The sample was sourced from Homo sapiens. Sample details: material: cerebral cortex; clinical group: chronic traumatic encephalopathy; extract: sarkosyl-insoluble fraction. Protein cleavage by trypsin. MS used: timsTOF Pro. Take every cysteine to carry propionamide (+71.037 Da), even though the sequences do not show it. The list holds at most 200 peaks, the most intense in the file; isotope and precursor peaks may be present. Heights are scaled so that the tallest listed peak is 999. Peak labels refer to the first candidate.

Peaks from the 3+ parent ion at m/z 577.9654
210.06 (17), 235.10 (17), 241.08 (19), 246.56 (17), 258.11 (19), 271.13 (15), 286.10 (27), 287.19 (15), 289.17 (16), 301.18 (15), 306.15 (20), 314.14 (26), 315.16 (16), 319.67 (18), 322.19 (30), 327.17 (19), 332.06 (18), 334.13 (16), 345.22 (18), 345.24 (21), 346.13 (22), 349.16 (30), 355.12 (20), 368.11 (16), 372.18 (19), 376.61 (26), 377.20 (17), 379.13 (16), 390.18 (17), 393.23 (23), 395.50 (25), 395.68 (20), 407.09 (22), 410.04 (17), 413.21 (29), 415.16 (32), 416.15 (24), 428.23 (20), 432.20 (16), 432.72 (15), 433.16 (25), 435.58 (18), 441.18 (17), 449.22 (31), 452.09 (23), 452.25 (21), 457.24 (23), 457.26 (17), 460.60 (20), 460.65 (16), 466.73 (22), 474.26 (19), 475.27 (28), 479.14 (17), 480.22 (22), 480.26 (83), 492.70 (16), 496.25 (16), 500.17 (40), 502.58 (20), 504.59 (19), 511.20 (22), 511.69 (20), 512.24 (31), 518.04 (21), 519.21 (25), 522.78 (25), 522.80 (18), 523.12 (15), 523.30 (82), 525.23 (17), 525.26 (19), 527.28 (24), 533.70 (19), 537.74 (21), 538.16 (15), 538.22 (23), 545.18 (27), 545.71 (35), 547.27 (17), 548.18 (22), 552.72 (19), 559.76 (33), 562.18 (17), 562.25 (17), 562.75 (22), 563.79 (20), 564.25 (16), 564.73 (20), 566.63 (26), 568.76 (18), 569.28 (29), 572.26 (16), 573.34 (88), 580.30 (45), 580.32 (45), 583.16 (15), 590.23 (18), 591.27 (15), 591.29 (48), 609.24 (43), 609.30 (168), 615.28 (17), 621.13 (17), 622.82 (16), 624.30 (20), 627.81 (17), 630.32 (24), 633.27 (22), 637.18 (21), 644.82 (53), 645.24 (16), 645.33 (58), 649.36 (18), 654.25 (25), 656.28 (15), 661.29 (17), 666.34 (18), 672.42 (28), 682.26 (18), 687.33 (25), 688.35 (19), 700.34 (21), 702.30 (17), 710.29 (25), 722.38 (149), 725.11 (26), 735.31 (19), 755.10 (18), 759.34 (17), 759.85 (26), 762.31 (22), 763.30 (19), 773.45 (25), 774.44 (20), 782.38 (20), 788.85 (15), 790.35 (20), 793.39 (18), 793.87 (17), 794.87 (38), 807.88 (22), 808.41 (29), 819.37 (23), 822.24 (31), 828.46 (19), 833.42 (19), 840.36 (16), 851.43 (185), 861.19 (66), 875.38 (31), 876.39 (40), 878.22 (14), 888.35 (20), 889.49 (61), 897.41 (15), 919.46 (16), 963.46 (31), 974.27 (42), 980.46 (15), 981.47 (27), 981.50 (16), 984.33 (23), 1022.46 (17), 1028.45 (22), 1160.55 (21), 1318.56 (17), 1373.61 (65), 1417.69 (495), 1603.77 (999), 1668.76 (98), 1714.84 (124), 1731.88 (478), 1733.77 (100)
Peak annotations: 345.22 = y3+ +GLR; 474.26 = y4+ +E; 573.34 = y5+ +V; 773.45 = y7+ +TV; 522.80 = y9++ +RD; 580.30 = y10++ +D; 644.82 = y11++ +E; 1417.69 = y12+ +E; 1603.77 = y13+ +W; 480.22 = b7++; 457.24 = y4-NH3+; 700.34 = y12-H2O++; 793.39 = y13-H2O++; 793.87 = y13-NH3++; 287.19 = a2+; 645.33 = y11++ 13C
Putative peptide: KWEEDRDTVVEGLR
Match probability: 0.85
Mods: none; Elemental formula: C74H118N22O26; Calculated monoisotopic mass: 1730.8588 Da; Precursor mass error: +9.0 ppm; Intensity explained: 29%; Bond coverage: 9 of 13; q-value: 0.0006; Organism: Homo sapiens